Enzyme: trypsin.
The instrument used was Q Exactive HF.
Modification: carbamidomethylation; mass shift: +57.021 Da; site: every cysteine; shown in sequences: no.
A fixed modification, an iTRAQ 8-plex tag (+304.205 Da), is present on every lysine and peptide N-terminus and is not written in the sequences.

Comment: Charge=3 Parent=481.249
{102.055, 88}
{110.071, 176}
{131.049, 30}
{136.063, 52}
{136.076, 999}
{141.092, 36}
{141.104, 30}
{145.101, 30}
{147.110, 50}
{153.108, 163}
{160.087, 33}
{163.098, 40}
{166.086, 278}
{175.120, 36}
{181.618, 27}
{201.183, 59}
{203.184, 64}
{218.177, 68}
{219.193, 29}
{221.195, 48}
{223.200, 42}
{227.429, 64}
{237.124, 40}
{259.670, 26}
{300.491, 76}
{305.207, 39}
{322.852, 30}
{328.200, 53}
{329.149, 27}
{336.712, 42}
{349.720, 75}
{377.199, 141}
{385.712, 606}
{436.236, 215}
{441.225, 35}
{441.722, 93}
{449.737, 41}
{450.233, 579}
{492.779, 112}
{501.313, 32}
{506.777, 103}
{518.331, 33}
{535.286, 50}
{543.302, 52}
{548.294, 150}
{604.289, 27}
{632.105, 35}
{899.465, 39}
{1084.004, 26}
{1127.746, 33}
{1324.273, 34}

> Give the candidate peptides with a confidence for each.
GRHDELTYF
Certainty: high, 99%

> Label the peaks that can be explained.
102.055 -> imm. E, 110.071 -> imm. H, 136.076 -> imm. Y, 166.086 -> y1, 259.670 -> b2 2+, 328.200 -> b3 2+, 329.149 -> y2, 377.199 -> b4-NH3 2+, 385.712 -> b4 2+, 441.225 -> b5-H2O 2+, 441.722 -> b5-NH3 2+, 450.233 -> b5 2+, 501.313 -> b2-NH3, 506.777 -> b6 2+, 518.331 -> b2, 548.294 -> b7-H2O 2+, 899.465 -> b5

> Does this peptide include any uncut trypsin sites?
The chain stayed uncut after R2, which makes 1.